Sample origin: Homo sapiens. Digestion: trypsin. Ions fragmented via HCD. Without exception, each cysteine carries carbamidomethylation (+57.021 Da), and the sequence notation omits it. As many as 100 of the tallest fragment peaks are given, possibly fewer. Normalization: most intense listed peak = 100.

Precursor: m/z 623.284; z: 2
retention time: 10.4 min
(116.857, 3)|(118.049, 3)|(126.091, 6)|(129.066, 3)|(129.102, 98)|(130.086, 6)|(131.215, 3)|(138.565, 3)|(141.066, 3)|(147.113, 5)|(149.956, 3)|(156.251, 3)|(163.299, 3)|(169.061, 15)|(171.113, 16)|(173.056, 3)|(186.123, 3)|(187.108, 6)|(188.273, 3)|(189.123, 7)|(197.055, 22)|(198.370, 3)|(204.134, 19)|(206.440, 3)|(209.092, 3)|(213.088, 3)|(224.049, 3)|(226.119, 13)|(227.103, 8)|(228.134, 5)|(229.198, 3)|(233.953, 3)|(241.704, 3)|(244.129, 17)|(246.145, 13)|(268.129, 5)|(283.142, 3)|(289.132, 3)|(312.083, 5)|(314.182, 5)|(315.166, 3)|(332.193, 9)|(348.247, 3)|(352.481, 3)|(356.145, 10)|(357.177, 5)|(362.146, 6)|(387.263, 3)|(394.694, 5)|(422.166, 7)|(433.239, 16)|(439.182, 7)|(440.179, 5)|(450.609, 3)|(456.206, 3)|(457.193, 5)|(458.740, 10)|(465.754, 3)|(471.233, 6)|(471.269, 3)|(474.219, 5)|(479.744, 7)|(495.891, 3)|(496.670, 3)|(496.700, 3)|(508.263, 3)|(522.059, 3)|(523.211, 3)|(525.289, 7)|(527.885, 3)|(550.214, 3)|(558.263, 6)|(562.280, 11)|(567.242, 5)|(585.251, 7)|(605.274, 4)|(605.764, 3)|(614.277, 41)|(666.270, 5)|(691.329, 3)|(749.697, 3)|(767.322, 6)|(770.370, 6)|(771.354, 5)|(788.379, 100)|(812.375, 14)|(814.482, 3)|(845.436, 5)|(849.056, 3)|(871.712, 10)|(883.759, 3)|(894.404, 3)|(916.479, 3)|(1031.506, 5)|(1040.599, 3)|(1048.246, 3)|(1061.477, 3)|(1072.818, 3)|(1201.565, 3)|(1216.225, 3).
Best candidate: [+42.0106]-DGDKPEETQGK (prob. 99%)
Mods: acetylation on the N-terminus; Explained intensity: 55%; Source protein: Neutral alpha-glucosidase AB (GANAB, Q14697); Position in protein: 207-217; Species: Homo sapiens; Order not shown by the fragments: D1-G2
Fragment matches: 788.379 -> y7 | 129.102 -> y1-H2O | 614.277 -> parent-H2O++ | 197.055 -> b2-H2O | 204.134 -> y2 | 433.239 -> y4 | 562.280 -> y5 | 458.740 -> y8++ | 356.145 -> internal PEE | 332.193 -> y3 | 585.251 -> internal PEETQ | 770.370 -> y7-H2O | 130.086 -> y1-NH3 | 187.108 -> y2-NH3 | 771.354 -> y7-NH3 | 1031.506 -> y9 | 666.270 -> b6-H2O | 314.182 -> y3-H2O | 457.193 -> internal PEET | 440.179 -> b4-H2O | 147.113 -> y1 | 312.083 -> b3-H2O | 394.694 -> y7++ | 315.166 -> y3-NH3 | 691.329 -> y6 | 916.479 -> y8 | 186.123 -> y2-H2O